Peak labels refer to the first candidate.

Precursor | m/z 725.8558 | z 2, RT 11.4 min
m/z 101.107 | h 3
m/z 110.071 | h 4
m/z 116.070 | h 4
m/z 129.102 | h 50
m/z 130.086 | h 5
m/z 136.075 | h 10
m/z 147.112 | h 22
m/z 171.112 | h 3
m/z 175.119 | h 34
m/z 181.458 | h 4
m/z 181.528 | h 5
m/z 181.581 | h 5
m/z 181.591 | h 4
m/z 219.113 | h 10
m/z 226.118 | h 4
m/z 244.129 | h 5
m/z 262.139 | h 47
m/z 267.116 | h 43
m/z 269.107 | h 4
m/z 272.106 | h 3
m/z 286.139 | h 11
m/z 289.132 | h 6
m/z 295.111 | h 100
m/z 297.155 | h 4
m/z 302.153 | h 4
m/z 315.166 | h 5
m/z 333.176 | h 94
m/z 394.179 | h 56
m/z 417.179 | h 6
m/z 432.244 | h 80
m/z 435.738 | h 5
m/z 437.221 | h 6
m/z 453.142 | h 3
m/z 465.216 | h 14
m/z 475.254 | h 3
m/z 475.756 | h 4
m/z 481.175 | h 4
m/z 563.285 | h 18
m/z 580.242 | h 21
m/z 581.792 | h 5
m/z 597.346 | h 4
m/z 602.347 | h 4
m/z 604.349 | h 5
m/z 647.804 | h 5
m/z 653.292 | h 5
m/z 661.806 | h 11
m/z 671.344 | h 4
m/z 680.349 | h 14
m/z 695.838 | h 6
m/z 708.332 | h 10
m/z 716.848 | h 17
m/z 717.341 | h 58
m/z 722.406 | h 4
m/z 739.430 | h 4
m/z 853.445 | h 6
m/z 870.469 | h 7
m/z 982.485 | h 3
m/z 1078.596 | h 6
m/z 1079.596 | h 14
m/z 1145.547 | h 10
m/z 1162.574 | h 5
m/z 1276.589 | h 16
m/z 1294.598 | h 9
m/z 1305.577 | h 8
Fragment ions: 175.119 [y1], 739.430 [y6], 870.469 [y7], 435.738 [y7++], 1162.574 [y9], 581.792 [y9++], 661.806 [y10++], 289.132 [b2], 1276.589 [b10], 722.406 [y6-NH3], 853.445 [y7-NH3], 982.485 [y8-NH3], 1145.547 [y9-NH3], 1305.577 [y10-NH3], 653.292 [y10-NH3++], 272.106 [b2-NH3], 101.107 [a1], 716.848 [parent-H2O++], 717.341 [parent-NH3++], 453.142 [int. C[+57.0215]YE], 110.071 [imm H], 136.075 [imm Y]
Top hit: KC[+57.0215]YEMASHLRR
Match probability: 0.99
Intensity explained: 24%; Backbone bonds with an ion: 5 of 10; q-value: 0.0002; Source protein: Profilin-1 (PFN1, P07737); Taxon: Homo sapiens; Measured neutral mass: 1449.697 Da

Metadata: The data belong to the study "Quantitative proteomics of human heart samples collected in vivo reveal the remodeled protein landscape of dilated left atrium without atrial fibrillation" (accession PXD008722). Sample source (organism): Homo sapiens. Sample details: material: right atrium biopsy; clinical group: mitral valve regurgitation; fraction: 3. Protease for the digest: trypsin. Mass spectrometer Q Exactive, fragmentation HCD.